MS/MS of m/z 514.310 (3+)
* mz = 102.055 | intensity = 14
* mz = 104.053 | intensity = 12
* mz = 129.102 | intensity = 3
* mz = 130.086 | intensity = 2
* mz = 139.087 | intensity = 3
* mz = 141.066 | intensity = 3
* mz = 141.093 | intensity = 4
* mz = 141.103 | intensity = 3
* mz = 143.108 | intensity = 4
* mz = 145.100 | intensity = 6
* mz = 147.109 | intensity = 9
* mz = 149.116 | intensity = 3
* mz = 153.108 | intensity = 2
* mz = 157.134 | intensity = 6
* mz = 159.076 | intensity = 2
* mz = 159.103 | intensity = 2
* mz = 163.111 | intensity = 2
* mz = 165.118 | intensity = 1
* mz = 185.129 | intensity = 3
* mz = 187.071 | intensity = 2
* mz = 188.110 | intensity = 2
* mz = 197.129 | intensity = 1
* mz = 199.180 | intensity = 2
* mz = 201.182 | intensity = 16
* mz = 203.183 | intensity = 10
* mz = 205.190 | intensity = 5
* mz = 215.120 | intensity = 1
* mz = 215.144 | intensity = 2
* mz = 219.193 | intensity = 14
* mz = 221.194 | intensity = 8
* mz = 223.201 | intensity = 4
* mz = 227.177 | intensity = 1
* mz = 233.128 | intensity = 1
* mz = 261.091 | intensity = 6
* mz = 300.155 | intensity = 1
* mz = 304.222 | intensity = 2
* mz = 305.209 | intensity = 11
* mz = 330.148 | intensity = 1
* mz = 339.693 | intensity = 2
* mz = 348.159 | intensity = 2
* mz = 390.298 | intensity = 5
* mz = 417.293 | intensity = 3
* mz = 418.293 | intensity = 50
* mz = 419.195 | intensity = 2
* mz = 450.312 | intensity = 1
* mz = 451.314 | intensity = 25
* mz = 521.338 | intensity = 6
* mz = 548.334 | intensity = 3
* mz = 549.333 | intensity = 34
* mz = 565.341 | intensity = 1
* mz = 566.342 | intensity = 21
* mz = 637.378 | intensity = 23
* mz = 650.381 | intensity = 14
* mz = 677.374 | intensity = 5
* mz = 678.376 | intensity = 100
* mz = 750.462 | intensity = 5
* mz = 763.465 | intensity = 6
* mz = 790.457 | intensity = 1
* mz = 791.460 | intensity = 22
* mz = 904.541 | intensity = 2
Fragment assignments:
451.314 y1
566.342 y2
637.378 y3
750.462 y4
418.293 b1
549.333 b2
678.376 b3
791.460 b4
904.541 b5
548.334 y2-H2O
390.298 a1
521.338 a2
650.381 a3
763.465 a4
157.134 int. LA-CO
159.076 int. AD-CO
185.129 int. LA
187.071 int. AD
261.091 int. ME
300.155 int. LAD
102.055 imm E
104.053 imm M
305.209 cleaved tag
ID: [iTRAQ8plex]-LMEILADK[iTRAQ8plex] (confidence 99%)
Molecular formula: C55[13C]14H121N15[15N]2O19S
Theoretical neutral mass: 1539.9156 Da
Matched intensity: 73%
Bond coverage: 7 of 7
Protein: Ribosome-binding protein 1 (RRBP1, A0A452FQ35)
Position in protein: 821-828
Taxon: Capra hircus
Measured neutral mass: 1539.908 Da
Residues whose order the peaks leave open: none

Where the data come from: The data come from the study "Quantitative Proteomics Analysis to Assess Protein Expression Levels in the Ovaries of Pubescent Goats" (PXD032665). In terms of species, the sample is from Capra hircus. Experimental condition: strain: Anhui white goat; material: ovary; itraq mix: prepubertal and pubertal ovaries. Proteins were digested with trypsin. Data were collected on Q Exactive HF.